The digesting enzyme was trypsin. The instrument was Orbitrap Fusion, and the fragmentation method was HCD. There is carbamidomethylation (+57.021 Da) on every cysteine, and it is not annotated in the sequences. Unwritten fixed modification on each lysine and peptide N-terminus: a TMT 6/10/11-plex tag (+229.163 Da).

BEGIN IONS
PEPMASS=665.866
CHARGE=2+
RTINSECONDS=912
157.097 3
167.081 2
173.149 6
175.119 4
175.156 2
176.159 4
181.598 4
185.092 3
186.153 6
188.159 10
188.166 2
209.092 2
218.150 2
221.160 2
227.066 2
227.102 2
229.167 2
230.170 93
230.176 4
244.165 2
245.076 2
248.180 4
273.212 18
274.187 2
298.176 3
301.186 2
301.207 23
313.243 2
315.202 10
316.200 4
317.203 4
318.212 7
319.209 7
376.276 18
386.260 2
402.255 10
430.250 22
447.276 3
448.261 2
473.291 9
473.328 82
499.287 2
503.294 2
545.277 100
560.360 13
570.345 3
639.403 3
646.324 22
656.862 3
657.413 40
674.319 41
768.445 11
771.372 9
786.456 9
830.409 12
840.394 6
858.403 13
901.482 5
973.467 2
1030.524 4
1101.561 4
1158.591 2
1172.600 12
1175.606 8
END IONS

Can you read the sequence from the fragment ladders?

The neutral mass of the precursor (m/z 665.866, 2+) is 1329.717 Da.

y ladder as read from the C-terminus, with water plus a proton (19.018) as the base:
y1 376.276: +357.258 = K(+229.16)
y2 473.328: +97.052 = P
y3 560.360: +87.032 = S
y4 657.413: +97.053 = P
y5 786.456: +129.043 = E
y6 901.482: +115.026 = D
y7 1030.524: +129.042 = E
The whole peptide (MH+) lies 300.20 above the last y ion, matching A with the terminal +229.16

From a start of one proton (1.007), the b ions read from the N-terminal end:
b1 301.207: +300.200 = A with the terminal +229.16
b2 430.250: +129.043 = E
b3 545.277: +115.027 = D
b4 674.319: +129.042 = E
b5 771.372: +97.053 = P
b6 858.403: +87.031 = S
End of the b ladder to MH+ - H2O: 454.31 = tentatively K(+229.16) + P, order unknown

Spectrum assigned to AEDEPSPK (calc. 1329.718 Da).

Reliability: 99%
Fragment matches:
157.097 → PS-CO internal
167.081 → PS-H2O internal
185.092 → PS internal
209.092 → EP-H2O internal
227.066 → ED-H2O internal
227.102 → EP internal
230.170 → tag ion
245.076 → ED internal
273.212 → a1
301.207 → b1
376.276 → y1
402.255 → a2
430.250 → b2
473.328 → y2
545.277 → b3
560.360 → y3
639.403 → y4-H2O
646.324 → a4
656.862 → prec-H2O^2
657.413 → y4
674.319 → b4
768.445 → y5-H2O
771.372 → b5
786.456 → y5
830.409 → a6
840.394 → b6-H2O
858.403 → b6
901.482 → y6
1030.524 → y7